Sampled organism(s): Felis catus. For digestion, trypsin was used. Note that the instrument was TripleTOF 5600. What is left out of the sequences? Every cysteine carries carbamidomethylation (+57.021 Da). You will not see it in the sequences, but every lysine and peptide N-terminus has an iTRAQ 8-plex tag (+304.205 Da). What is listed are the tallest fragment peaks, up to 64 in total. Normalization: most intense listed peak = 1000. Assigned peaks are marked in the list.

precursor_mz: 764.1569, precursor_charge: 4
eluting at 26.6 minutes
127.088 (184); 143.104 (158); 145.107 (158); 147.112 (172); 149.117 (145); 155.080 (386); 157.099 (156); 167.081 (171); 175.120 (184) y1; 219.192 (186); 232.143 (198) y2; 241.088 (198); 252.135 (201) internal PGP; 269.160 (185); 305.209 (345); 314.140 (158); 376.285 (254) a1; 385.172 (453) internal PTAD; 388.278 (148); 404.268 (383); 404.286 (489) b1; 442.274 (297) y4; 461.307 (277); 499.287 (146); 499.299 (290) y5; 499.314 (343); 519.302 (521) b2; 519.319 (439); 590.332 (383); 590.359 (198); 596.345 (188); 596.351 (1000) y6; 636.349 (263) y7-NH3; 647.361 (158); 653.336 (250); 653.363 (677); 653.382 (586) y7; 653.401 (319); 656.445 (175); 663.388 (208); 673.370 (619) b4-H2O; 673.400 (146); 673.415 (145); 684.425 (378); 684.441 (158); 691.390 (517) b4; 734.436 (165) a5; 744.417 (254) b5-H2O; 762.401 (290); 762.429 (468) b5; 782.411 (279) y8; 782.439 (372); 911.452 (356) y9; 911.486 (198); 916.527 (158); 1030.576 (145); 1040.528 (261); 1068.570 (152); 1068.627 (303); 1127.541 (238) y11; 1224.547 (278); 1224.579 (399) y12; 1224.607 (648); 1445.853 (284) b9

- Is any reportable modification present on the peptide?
  No, none.

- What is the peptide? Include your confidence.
  VDATAPGPKPTADPSEEEGPGPLGR
Assignment confidence: 99%
Close rivals: nothing close

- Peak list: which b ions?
  b1, b2, b4, b5 and b9.

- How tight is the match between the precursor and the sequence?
  The m/z should be 764.1554 in theory, so the error is +1.9 ppm.